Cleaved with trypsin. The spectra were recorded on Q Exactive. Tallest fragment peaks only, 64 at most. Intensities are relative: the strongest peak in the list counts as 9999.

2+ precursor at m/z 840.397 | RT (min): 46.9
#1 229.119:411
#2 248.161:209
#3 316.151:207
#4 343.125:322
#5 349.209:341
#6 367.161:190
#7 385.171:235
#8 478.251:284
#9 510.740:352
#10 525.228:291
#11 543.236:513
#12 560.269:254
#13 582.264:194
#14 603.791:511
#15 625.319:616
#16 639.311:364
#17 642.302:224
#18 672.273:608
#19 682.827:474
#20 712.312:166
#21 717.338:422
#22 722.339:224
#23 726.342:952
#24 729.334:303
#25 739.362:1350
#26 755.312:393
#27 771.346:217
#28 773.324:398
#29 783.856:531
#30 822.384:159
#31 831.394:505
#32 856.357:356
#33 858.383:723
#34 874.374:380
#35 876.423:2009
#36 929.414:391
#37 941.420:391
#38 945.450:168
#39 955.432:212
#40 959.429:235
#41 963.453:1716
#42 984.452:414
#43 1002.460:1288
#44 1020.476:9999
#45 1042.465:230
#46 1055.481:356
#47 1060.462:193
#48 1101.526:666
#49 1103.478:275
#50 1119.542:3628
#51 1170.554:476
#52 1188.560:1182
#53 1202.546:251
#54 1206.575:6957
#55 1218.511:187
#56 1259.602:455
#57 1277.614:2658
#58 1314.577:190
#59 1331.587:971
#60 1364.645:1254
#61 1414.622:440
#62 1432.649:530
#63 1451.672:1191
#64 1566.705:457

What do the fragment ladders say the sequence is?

For precursor m/z 840.397 and charge 2+: neutral mass 1678.779 Da.

y ions, from the C-terminus, starting at water plus a proton (19.018):
y2 248.161: +229.143 = a gap that could be K + T
y3 349.209: +101.048 = T
y4 478.251: +129.042 = E
y5 625.319: +147.068 = F
y6 739.362: +114.043 = N
y7 876.423: +137.061 = H
y8 963.453: +87.030 = S
y9 1020.476: +57.023 = G
y10 1119.542: +99.066 = V
y11 1206.575: +87.033 = S
y12 1277.614: +71.039 = A
y13 1364.645: +87.031 = S
y14 1451.672: +87.027 = S
y15 1566.705: +115.033 = D
Whole peptide (MH+) minus the last y ion: 113.08 = L/I

b-ion ladder, read starting at the N-terminus, from a single proton (1.007):
b2 229.119: +228.112 = a gap that could be D + L/I, or E + V, or M + P
b3 316.151: +87.032 = S
b ion 717.338: +401.187 = unidentified residues
b ion 1055.481: +338.143 = unidentified residues
b ion 1202.546: +147.065 = F
b ion 1331.587: +129.041 = E
Delta (MH+ - H2O - last b): 330.19 = unidentified residues

So far the sequence reads LDSSASVGSHNFET{229.143}, with masses in place of the unread parts. L is written for L/I.

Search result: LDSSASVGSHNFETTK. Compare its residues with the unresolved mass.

229.143: TK, 229.143 by calculation
Calculated mass 1678.780 Da; observed 1678.779 Da.

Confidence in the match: secure, 99%
Ion assignments:
m/z 229.12: b2
m/z 248.16: y2
m/z 316.15: b3
m/z 349.21: y3
m/z 385.17: b4-H2O
m/z 478.25: y4
m/z 510.74: y9++
m/z 543.24: b6-H2O
m/z 603.79: y11++
m/z 625.32: y5
m/z 639.31: y12++
m/z 682.83: y13++
m/z 717.34: b8
m/z 722.34: y6-NH3
m/z 726.34: y14++
m/z 739.36: y6
m/z 783.86: y15++
m/z 831.39: parent-H2O++
m/z 876.42: y7
m/z 945.45: y8-H2O
m/z 963.45: y8
m/z 1002.46: y9-H2O
m/z 1020.48: y9
m/z 1055.48: b11
m/z 1101.53: y10-H2O
m/z 1119.54: y10
m/z 1188.56: y11-H2O
m/z 1202.55: b12
m/z 1206.58: y11
m/z 1259.60: y12-H2O
m/z 1277.61: y12
m/z 1331.59: b13
m/z 1364.65: y13
m/z 1414.62: b14-H2O
m/z 1451.67: y14
m/z 1566.71: y15